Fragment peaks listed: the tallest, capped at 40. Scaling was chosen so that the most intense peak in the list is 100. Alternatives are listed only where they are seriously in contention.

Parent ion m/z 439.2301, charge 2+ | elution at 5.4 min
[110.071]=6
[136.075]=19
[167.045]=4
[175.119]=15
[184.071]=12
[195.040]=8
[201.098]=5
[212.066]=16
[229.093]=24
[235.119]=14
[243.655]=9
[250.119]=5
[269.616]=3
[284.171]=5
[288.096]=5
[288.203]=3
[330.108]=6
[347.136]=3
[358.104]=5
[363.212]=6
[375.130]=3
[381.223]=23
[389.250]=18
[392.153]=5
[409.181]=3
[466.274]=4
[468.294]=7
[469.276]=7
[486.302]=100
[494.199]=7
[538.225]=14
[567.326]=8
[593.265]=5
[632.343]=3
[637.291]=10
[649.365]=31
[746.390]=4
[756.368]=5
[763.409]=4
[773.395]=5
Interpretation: NNYPTIR
ID confidence: confident
Chemical formula: C38H60N12O12 | Calculated mass: 876.4454 Da | Intensity explained: 61% | Bonds covered: 6 of 6 | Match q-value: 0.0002 | Order not fixed by the main ion series: none
Peak labels:
175.119 y1+
288.203 y2+
389.250 y3+
486.302 y4+
243.655 y4++
649.365 y5+
763.409 y6+
229.093 b2+
392.153 b3+
468.294 y4-H2O+
469.276 y4-NH3+
632.343 y5-NH3+
212.066 b2-NH3+
375.130 b3-NH3+
201.098 a2+
136.075 immonium Y

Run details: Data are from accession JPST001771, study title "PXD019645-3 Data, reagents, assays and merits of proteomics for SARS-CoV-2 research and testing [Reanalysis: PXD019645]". Sample details: material: cells. The protease used was trypsin. Measurements were performed with Orbitrap Fusion Lumos as the instrument.